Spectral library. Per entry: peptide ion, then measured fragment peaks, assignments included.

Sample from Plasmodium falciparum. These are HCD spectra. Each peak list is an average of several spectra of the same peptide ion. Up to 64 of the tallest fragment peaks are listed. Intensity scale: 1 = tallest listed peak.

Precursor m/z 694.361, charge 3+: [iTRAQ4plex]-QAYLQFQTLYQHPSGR
BEGIN PEAKS
    110.072: 0.43 imm(H)
    129.102: 0.10
    136.076: 0.70 imm(Y)
    145.109: 0.35 cleaved tag
    175.109: 0.37
    175.120: 0.28 y1
    212.104: 0.13
    215.140: 0.11 internal TL
    273.169: 0.12 b1
    276.136: 0.13 internal QF
    277.145: 0.11 y5++
    288.193: 0.10
    291.215: 0.37
    344.206: 0.13 b2
    402.247: 0.14
    416.226: 1.00 y4
    445.218: 0.18
    470.238: 0.15
    477.280: 0.29
    479.279: 0.10 a3
    506.272: 0.09
    507.269: 0.55 b3
    519.771: 0.25
    529.314: 0.12
    530.344: 0.21
    553.285: 0.42 y5
    553.794: 0.15
    562.317: 0.10
    562.794: 0.13
    574.958: 0.09
    576.315: 0.31
    588.313: 0.10
    598.968: 0.11
    611.834: 0.20
    618.304: 0.38
    620.354: 0.51 b4
    637.382: 0.13
    645.371: 0.12
    663.353: 0.37
    664.317: 0.11 y6-NH3
    679.344: 0.10
    681.344: 0.34 y6
    689.343: 0.27
    726.860: 0.24
    728.882: 0.18
    748.413: 0.81 b5
    774.415: 0.23
    818.385: 0.34
    835.412: 0.35
    843.435: 0.09
    844.407: 0.55 y7
    869.450: 0.10
    888.391: 0.09
    889.444: 0.32
    895.483: 0.19 b6
    957.492: 0.27 y8
    960.477: 0.43
    974.475: 0.29
    1058.540: 0.36 y9
    1068.515: 0.17
    1102.536: 0.10
    1106.575: 0.10 b8-H2O
    1107.545: 0.23
    1181.601: 0.12
END PEAKS
How sure: 99%